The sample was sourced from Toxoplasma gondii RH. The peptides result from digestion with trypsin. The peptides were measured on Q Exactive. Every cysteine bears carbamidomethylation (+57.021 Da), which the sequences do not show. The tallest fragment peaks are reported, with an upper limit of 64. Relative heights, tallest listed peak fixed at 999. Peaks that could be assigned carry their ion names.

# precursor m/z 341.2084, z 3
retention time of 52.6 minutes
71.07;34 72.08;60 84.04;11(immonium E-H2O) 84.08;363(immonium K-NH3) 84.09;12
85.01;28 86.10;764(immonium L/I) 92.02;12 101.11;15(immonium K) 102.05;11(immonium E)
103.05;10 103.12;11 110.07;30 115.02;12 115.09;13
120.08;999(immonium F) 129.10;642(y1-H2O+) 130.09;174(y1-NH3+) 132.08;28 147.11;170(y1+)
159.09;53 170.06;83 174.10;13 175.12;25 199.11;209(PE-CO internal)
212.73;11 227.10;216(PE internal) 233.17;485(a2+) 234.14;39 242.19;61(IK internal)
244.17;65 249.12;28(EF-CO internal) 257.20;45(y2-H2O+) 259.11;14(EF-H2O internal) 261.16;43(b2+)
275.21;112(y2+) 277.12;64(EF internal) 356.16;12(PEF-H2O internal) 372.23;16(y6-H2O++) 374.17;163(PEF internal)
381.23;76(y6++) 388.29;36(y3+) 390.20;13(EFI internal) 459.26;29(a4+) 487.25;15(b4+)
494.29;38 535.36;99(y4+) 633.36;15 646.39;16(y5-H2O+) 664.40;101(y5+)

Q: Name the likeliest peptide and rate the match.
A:
* FIPEFIKK 99%

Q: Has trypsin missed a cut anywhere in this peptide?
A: Yes; the enzyme missed 1, after K7.

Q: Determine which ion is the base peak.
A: The peak at m/z 120.08 is immonium F: the immonium ion of phenylalanine.

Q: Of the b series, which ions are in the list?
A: b2 and b4.